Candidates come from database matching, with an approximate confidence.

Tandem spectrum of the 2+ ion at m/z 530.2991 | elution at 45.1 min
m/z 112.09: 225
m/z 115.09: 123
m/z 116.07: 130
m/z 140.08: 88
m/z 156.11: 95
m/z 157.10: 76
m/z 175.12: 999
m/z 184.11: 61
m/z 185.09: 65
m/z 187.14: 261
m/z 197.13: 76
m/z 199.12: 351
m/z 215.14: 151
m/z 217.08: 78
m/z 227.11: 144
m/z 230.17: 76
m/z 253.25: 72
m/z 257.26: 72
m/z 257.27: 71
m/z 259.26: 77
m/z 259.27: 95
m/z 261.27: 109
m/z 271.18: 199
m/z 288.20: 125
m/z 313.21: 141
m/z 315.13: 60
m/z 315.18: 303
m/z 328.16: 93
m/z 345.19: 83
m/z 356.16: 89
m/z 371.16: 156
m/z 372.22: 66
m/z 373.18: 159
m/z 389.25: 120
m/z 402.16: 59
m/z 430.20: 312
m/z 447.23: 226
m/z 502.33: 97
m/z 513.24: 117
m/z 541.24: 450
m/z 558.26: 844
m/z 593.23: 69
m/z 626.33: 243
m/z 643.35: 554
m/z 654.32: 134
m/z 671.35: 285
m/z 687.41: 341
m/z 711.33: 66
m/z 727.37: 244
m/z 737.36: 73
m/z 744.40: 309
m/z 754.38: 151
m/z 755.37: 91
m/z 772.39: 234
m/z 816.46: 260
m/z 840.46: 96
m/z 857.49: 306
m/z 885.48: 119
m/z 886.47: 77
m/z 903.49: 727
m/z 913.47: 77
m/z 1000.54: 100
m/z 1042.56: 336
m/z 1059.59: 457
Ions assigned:
175.12,y1
288.20,y2
389.25,y3
502.33,y4
687.41,y6
816.46,y7
903.49,y8
373.18,b3
430.20,b4
558.26,b5
671.35,b6
772.39,b7
885.48,b8
271.18,y2-NH3
372.22,y3-NH3
886.47,y8-NH3
227.11,b2-NH3
356.16,b3-NH3
541.24,b5-NH3
654.32,b6-NH3
754.38,b7-H2O
755.37,b7-NH3
345.19,a3
643.35,a6
744.40,a7
857.49,a8
1059.59,precursor
187.14,int. LT-CO
197.13,int. LT-H2O
215.14,int. LT
217.08,int. SE
315.13,int. EGQ
402.16,int. SEGQ
112.09,R-NH3 immonium
Possible identities:
#1 RSEGQLTLR (confident, 99%)
Modifications: none
Formula: C43H78N16O15
Error: +0.4 ppm
Matched intensity: 69%
Backbone bonds with an ion: 8 of 8
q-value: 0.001
Residues the ladder does not order: none

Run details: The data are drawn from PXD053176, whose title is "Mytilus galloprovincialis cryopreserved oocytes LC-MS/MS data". The sample was obtained from Mytilus galloprovincialis. Sample details: material: oocytes; multiplexed conditions: seawater control, DMSO 1.5 M, ethylene glycol 1.5 M, each cryoprotectant with flash freezing or monitored slow freezing; fraction: 1. Proteolysis was carried out with trypsin. Instrument | LTQ Orbitrap Elite.